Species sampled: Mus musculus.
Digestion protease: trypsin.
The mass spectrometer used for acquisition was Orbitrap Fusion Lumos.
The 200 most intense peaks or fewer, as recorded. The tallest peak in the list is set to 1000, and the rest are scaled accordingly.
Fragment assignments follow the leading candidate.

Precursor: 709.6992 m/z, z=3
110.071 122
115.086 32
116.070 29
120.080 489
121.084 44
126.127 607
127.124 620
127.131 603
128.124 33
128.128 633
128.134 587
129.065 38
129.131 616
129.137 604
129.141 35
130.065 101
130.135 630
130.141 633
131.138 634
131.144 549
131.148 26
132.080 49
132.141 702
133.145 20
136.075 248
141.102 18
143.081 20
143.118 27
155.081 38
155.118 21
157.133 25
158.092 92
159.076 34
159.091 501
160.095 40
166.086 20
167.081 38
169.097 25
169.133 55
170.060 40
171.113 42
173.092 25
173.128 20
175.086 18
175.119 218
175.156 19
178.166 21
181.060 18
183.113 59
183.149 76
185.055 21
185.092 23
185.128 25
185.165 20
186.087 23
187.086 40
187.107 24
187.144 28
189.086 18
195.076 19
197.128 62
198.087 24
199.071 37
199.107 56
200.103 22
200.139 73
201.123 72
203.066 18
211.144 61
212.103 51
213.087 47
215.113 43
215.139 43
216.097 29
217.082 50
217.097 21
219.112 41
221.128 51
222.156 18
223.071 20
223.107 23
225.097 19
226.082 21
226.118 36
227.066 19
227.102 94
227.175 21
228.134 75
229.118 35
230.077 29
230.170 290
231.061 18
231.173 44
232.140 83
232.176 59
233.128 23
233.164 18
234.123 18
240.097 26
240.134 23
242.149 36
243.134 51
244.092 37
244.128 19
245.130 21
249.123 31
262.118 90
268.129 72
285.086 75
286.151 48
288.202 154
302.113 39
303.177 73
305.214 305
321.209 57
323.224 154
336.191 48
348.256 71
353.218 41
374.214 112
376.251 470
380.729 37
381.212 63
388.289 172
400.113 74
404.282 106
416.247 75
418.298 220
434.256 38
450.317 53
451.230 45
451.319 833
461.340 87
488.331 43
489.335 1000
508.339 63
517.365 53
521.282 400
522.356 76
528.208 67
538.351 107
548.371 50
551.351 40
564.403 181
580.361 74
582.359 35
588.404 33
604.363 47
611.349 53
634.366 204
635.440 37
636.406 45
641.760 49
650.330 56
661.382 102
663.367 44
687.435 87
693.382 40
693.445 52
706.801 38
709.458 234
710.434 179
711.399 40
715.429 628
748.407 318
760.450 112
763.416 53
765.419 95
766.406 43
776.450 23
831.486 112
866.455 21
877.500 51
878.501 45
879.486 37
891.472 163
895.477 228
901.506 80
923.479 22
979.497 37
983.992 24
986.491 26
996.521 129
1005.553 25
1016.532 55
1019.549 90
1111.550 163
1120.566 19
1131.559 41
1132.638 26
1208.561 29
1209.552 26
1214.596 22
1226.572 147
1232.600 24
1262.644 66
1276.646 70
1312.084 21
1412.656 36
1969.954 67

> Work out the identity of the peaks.
y1 +R = 175.119, y2 +G = 232.140, y3 +A = 303.177, y4 +A = 374.214, y5 +F = 521.282, y6 +I = 634.366, y7 +N = 748.407, y8 +F = 895.477, y9 +T = 996.521, y10 +D = 1111.550, y11 +D = 1226.572, y12 +W = 1412.656, b1 +[+304.2071]-A = 376.251, b2 +L = 489.335, b4 +PE = 715.429, b5 +W = 901.506, b6 +D = 1016.532, b7 +D = 1131.559, b8 +T = 1232.600, y1-NH3 = 158.092, y2-NH3 = 215.113, y3-NH3 = 286.151, y9-NH3 = 979.497, y11-H2O = 1208.561, b8-H2O = 1214.596, a1 = 348.256, a2 = 461.340, a4 = 687.435, int. AA-CO = 115.086, int. AG = 129.065, int. AA = 143.081, int. LP-CO = 183.149, int. DT-CO = 189.086, int. DT-H2O = 199.071, int. PE-CO = 199.107, int. AAG = 200.103, int. NI-CO = 200.139, int. DD-CO = 203.066, int. LP = 211.144, int. DT = 217.082, int. FA = 219.112, int. TF-CO = 221.128, int. PE = 227.102, int. NI = 228.134, int. DD = 231.061, int. FN-CO = 234.123, int. TF = 249.123, int. FN = 262.118, int. WD = 302.113, int. PEWD = 528.208, F immonium = 120.080, W immonium = 159.091, cleaved tag = 305.214, reporter = 126.127, reporter = 127.124, reporter = 127.131, reporter = 128.124, reporter = 128.128, reporter = 128.134, reporter = 129.131, reporter = 129.137, reporter = 129.141, reporter = 130.135, reporter = 130.141, reporter = 131.138, reporter = 131.144, reporter = 131.148, reporter = 132.141, reporter = 133.145, F immonium isotope = 121.084, W immonium isotope = 160.095

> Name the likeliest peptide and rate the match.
{"[+304.2071]-ALPEWDDTFNIFAAGR": "99%"}

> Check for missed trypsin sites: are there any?
Missed cleavages: none.

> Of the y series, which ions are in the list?
y1, y2, y3, y4, y5, y6, y7, y8, y9, y10, y11 and y12.

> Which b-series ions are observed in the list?
b1, b2, b4, b5, b6, b7 and b8.

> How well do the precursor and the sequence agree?
The error is 0.0 ppm, given a calculated m/z of 709.6992.